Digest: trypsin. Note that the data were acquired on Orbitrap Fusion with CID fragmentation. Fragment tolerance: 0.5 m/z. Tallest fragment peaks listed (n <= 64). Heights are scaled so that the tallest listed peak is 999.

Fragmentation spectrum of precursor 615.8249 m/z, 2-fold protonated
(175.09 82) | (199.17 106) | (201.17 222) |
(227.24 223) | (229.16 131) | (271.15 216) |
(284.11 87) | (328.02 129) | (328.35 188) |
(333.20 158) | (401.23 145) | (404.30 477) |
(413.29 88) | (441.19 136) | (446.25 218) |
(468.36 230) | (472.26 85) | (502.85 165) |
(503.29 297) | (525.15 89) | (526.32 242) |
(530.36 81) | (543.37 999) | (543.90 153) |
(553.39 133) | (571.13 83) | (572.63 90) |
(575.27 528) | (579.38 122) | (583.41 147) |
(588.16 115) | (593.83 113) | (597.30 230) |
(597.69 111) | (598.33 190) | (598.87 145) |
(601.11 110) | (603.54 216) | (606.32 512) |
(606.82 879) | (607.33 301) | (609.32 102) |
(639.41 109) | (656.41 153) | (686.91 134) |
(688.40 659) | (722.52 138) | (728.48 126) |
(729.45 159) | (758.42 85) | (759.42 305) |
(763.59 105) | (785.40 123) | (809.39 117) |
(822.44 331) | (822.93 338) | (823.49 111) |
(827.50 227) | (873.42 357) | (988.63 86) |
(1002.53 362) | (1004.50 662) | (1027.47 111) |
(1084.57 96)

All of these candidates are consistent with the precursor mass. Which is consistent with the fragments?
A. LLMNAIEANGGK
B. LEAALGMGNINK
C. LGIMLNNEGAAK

Option A, LLMNAIEANGGK.

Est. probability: 0.99
Identified fragments: [(199.17, "a_2"), (227.24, "b_2"), (446.25, "y_5"), (472.26, "b_4"), (502.85, "y_10++"), (526.32, "b_5-NH3"), (543.37, "b_5"), (575.27, "y_6"), (606.82, "precursor-H2O++"), (639.41, "b_6-NH3"), (656.41, "b_6"), (688.40, "y_7"), (759.42, "y_8"), (785.40, "b_7"), (873.42, "y_9"), (1004.50, "y_10"), (1027.47, "b_10"), (1084.57, "b_11")]